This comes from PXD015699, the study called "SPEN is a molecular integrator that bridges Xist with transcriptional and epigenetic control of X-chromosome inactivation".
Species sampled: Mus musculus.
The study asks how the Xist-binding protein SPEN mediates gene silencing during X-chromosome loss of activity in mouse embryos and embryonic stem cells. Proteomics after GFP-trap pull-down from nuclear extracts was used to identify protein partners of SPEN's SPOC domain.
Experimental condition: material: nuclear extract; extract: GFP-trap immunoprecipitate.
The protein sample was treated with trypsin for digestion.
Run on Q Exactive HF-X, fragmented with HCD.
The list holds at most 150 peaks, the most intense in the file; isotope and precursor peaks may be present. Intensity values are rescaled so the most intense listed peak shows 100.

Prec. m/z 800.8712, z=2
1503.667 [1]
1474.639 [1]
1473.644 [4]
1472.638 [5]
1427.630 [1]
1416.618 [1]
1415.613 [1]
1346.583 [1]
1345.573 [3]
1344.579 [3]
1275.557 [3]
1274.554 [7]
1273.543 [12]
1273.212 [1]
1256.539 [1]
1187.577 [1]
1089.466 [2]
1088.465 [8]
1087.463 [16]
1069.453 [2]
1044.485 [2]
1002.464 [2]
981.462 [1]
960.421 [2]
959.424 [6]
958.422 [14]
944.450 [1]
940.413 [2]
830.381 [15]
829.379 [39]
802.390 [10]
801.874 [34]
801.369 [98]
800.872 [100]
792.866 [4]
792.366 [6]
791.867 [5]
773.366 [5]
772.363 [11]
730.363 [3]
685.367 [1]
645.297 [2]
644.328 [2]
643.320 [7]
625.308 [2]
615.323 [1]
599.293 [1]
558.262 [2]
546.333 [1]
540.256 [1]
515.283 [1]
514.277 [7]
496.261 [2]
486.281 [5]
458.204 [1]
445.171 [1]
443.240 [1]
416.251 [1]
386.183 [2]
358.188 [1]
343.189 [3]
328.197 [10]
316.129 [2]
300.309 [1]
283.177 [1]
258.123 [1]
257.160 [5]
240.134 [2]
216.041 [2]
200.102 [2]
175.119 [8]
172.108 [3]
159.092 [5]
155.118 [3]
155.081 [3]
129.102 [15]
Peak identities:
m/z 175.119: y1
m/z 558.262: y6
m/z 645.297: y7
m/z 829.379: y9
m/z 958.422: y10
m/z 1087.463: y11
m/z 1273.543: y12
m/z 1344.579: y13
m/z 1415.613: y14
m/z 1472.638: y15
m/z 257.160: b3
m/z 328.197: b4
m/z 514.277: b5
m/z 643.320: b6
m/z 772.363: b7
m/z 540.256: y6-H2O
m/z 940.413: y10-H2O
m/z 1069.453: y11-H2O
m/z 240.134: b3-NH3
m/z 496.261: b5-H2O
m/z 625.308: b6-H2O
m/z 486.281: a5
m/z 615.323: a6
m/z 791.867: prec-H2O 2+
m/z 800.872: prec 2+
m/z 200.102: int GAA
m/z 258.123: int AW
m/z 316.129: int WE
m/z 386.183: int GAAW
m/z 445.171: int WEE
m/z 458.204: int AAWE
m/z 159.092: Imm-W
m/z 515.283: b5 isotope
m/z 644.328: b6 isotope
m/z 773.366: b7 isotope
m/z 792.366: prec-H2O 2+ isotope
m/z 792.866: prec-H2O 2+ 2nd isotope
m/z 801.369: prec 2+ isotope
m/z 801.874: prec 2+ 2nd isotope
m/z 830.381: y9 isotope
m/z 959.424: y10 isotope
m/z 960.421: y10 2nd isotope
m/z 1088.465: y11 isotope
m/z 1089.466: y11 2nd isotope
m/z 1274.554: y12 isotope
m/z 1275.557: y12 2nd isotope
m/z 1345.573: y13 isotope
m/z 1346.583: y13 2nd isotope
m/z 1416.618: y14 isotope
m/z 1473.644: y15 isotope
m/z 1474.639: y15 2nd isotope
Peptide call: KGAAWEEPSSGN(-17.03)GTAR (confidence 70%); alternatively anything else (confidence 30%)
Neutral mass: 1599.728 Da